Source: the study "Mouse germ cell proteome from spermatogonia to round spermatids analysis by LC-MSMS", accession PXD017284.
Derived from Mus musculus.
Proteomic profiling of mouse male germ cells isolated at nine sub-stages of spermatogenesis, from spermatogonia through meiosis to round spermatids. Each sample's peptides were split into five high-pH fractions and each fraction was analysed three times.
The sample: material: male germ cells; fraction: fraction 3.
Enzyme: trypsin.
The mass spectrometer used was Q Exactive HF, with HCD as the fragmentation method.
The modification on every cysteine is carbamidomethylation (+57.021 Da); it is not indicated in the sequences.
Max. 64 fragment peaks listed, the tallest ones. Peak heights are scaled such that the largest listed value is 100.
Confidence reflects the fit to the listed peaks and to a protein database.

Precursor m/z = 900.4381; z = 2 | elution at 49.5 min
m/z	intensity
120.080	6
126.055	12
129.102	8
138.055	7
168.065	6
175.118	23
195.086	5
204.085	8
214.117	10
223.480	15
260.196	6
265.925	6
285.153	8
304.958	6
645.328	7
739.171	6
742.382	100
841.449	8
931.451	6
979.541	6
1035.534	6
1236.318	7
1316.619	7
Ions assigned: 175.118 y1, 645.328 y6, 742.382 y7, 841.449 y8, 1035.534 y10, 285.153 b3, 195.086 internal-GH, 120.080 imm(F)
Candidates, best first:
1. VQGADFFGHVPPSASQR	0.90
Elemental formula: C80H118N24O24
Precursor mass error: -7.5 ppm
Cleavages seen: 6 of 16
Species: Mus musculus
Observed mass: 1798.862 Da
Stretches of unproven order: V1-G3, A4-F7, G8-H9, P12-Q16